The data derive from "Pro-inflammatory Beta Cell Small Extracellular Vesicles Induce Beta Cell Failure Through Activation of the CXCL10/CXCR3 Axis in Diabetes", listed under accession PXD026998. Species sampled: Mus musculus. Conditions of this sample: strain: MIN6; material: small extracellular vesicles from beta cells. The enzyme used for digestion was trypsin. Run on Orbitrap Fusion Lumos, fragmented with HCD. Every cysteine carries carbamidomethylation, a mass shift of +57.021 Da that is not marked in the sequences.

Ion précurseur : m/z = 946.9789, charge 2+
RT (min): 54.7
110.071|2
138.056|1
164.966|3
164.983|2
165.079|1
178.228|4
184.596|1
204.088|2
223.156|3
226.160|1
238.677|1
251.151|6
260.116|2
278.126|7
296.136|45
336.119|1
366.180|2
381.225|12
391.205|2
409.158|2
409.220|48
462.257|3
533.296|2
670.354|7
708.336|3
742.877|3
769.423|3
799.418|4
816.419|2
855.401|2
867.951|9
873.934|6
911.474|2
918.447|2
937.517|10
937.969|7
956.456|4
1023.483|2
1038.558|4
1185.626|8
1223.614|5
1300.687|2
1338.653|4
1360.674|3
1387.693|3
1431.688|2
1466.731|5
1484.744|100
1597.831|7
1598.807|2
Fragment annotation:
- imm. H, 110.071
- HL-CO internal, 223.156
- HL internal, 251.151
- b3-H2O, 278.126
- b3, 296.136
- a4, 381.225
- b4-H2O, 391.205
- b4, 409.220
- y4, 462.257
- y5, 533.296
- y6, 670.354
- b7, 708.336
- y14++, 742.877
- y7, 769.423
- y15++, 799.418
- b16++, 816.419
- b8, 855.401
- y16++, 867.951
- b17++, 873.934
- y17++, 911.474
- y9, 937.517
- parent-H2O++, 937.969
- b9, 956.456
- y10, 1038.558
- y11, 1185.626
- b12, 1223.614
- b13, 1360.674
- y13, 1387.693
- y14-H2O, 1466.731
- y14, 1484.744
- y15, 1597.831
Suggested sequence: ASHLPSDFTPAVHASLDK
Confidence: near certain
Modified residues: none
Theoretical neutral mass: 1891.9428 Da
Bond coverage: 14 of 17
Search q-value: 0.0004
Protein match: Hemoglobin subunit alpha (HBA, P01966)
Protein positions: 111-128
Precursor neutral mass: 1891.943 Da
Peptide ends: one end was not made by the enzyme